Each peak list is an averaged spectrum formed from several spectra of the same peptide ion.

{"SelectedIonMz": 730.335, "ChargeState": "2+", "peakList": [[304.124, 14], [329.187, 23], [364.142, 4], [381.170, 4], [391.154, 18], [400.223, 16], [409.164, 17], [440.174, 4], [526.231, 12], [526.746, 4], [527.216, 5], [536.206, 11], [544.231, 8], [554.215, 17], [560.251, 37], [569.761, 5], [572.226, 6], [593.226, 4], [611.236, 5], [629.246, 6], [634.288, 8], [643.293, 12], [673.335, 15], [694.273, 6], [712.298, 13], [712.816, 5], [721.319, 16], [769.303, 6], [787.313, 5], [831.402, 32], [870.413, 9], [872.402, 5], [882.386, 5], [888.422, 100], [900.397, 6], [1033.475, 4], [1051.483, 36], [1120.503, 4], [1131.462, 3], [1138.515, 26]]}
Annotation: 329.187: y3, 400.223: y4, 560.251: y5, 673.335: y6, 831.402: y8, 888.422: y9, 1051.483: y10, 1138.515: y11, 569.761: y11^2, 643.293: y12^2, 409.164: b4, 572.226: b5, 629.246: b6, 787.313: b8, 900.397: b9, 1131.462: b11, 870.413: y9-H2O, 1033.475: y10-H2O, 1120.503: y11-H2O, 634.288: y12-H2O^2, 304.124: b3-H2O, 391.154: b4-H2O, 554.215: b5-H2O, 611.236: b6-H2O, 769.303: b8-H2O, 882.386: b9-H2O, 381.170: a4, 544.231: a5, 872.402: a9, 721.319: p-H2O^2
Possible peptides:
1) SSFSYGTGIC(+57.02)APGR (0.99)
PTMs: carbamidomethylation on C10; Chemical formula: C62H94N18O21S; Monoisotopic mass: 1458.6562 Da; Matched intensity: 87%; Bonds covered: 9 of 13

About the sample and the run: The sample was sourced from Zea mays. Fragmentation: CID.